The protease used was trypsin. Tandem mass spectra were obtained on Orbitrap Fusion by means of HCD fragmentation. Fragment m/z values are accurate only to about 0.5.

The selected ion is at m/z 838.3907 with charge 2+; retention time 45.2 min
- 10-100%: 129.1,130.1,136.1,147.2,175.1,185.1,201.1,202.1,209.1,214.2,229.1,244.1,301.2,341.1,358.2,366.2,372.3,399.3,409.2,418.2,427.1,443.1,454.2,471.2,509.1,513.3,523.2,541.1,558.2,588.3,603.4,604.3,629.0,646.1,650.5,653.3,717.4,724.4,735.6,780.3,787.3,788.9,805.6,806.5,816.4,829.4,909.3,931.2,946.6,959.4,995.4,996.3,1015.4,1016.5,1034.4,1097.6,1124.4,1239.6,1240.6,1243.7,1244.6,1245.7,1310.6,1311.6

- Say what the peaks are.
  y(4) 418.2 | y(5) 604.3 | y(6) 717.4 | y(8) 995.4 | y(9) 1124.4 | y(10) 1239.6 | y(11) 1310.6 | y(12) 2+ 724.4 | y(13) 2+ 788.9 | b(2) 229.1 | b(3) 366.2 | b(8) 959.4 | a(2) 201.1 | a(4) 409.2 | a(6) 653.3 | a(7) 816.4 | prec-H2O 2+ 829.4 | Imm-Y 136.1 | y(10) M+1 1240.6 | y(11) M+1 1311.6

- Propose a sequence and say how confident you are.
  VEHADEYDLWGSRV
Confidence: 99%